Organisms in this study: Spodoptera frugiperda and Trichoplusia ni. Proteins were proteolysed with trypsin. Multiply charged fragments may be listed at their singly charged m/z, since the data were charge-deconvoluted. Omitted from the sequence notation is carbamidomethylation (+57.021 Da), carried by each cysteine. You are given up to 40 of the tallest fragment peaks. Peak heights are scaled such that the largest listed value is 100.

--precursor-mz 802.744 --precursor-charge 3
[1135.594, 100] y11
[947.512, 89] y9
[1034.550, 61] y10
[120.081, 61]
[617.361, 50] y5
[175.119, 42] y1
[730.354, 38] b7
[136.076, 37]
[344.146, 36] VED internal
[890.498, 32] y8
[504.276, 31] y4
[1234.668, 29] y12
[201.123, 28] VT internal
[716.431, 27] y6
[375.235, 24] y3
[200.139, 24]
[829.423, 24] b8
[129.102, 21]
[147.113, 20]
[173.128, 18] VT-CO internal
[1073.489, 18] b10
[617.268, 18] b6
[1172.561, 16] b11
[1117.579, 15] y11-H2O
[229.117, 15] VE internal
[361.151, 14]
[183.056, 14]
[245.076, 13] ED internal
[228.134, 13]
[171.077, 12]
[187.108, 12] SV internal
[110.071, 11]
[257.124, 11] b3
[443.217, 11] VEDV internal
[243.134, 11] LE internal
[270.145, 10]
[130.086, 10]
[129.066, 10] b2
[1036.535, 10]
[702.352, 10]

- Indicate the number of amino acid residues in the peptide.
  Residue count: 23.

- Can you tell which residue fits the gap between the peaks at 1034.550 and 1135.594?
  The residue matching the gap of 101.044 is threonine (T), residue mass 101.048.

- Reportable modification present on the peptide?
  None.

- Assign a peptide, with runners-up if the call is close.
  {"AGQSCLIVEDVVTSGSSVLETVR": "99%"}

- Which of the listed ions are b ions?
  b2, b3, b6, b7, b8, b10 and b11.